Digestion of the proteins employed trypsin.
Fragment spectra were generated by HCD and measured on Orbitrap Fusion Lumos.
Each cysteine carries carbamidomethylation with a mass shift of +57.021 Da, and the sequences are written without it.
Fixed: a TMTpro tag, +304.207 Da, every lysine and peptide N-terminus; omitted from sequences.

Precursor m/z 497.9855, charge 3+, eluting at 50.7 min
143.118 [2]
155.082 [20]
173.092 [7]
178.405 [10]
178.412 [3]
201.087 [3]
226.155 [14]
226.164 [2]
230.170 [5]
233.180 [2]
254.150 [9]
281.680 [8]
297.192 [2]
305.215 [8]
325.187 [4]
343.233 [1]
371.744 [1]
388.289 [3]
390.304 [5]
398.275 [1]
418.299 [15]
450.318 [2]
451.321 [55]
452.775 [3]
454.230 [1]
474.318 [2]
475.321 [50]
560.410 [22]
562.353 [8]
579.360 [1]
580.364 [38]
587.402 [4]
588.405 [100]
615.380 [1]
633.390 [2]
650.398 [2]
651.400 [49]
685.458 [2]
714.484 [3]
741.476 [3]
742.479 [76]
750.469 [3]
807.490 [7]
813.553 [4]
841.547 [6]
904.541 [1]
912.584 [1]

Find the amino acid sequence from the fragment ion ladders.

The precursor at m/z 497.9855, charge 3+, has a neutral mass of 1490.935 Da.

y ladder, read from the C-terminal end, beginning with water plus a proton (19.018):
y1 451.321: +432.303 = K(+304.21)
y2 580.364: +129.043 = E
y3 651.400: +71.036 = A
y4 750.469: +99.069 = V
y5 807.490: +57.021 = G
y6 904.541: +97.051 = P
Last y ion to whole peptide (MH+): 587.40 = a stretch of undetermined residues

b series from the N-terminal end, starting value H+ (1.007):
b1 418.299: +417.292 = L/I with the terminal +304.21
b2 475.321: +57.022 = G
b3 588.405: +113.084 = L/I
b4 685.458: +97.053 = P
b5 742.479: +57.021 = G
b6 841.547: +99.068 = V
b7 912.584: +71.037 = A
The whole peptide (MH+ - H2O) lies 561.35 above the last b ion, matching perhaps E + K(+304.21) (order unknown)

The peptide that matches is IGLPGVAEK, with a calculated mass of 1490.932 Da. The ladders do not distinguish L from I.

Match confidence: very high, 99%
Marked peaks: internal-PG 155.08, internal-AE-CO 173.09, internal-AE 201.09, y1++ 226.16, internal-PGV 254.15, y2-H2O++ 281.68, tag ion 305.22, internal-GLPG 325.19, a1 390.30, b1 418.30, y1 451.32, y6++ 452.78, internal-PGVAE 454.23, b2 475.32, a3 560.41, y2-H2O 562.35, y2 580.36, b3 588.41, y3-H2O 633.39, y3 651.40, b4 685.46, a5 714.48, b5 742.48, y4 750.47, y5 807.49, a6 813.55, b6 841.55, y6 904.54, b7 912.58